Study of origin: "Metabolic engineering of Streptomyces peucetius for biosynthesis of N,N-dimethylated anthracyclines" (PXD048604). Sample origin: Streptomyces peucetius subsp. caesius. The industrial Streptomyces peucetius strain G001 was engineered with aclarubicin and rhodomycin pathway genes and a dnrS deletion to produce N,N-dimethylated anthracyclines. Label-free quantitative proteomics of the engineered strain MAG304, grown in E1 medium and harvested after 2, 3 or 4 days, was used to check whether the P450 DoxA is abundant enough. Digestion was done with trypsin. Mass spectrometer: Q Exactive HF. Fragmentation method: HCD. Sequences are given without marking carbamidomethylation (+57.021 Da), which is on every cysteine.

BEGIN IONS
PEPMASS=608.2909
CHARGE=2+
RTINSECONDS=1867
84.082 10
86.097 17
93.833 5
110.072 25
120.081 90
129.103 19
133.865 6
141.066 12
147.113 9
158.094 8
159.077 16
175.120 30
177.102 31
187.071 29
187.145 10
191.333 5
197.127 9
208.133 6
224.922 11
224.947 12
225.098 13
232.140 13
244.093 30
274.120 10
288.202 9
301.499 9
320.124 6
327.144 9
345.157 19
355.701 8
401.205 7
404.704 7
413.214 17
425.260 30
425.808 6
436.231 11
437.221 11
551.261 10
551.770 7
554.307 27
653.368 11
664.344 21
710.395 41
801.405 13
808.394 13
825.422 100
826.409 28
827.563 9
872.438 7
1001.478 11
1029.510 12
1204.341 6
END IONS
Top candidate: ADGFDGVEHLR (99%)
PTMs: none; Precursor mass error: -0.6 ppm; Share of listed intensity explained: 59%; Bonds covered: 9 of 10; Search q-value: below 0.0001; Neutral mass: 1214.567 Da; Residues the ladder does not order: A1-D2
Fragment assignments:
immonium L/I: 86.097
immonium H: 110.072
immonium F: 120.081
y1-NH3: 158.094
a2: 159.077
y1: 175.120
b2: 187.071
b3: 244.093
y2: 288.202
internal DGF: 320.124
y6++: 355.701
y7-NH3++: 404.704
y7++: 413.214
y3: 425.260
y4: 554.307
y5: 653.368
y6: 710.395
y7-NH3: 808.394
y7: 825.422
y9: 1029.510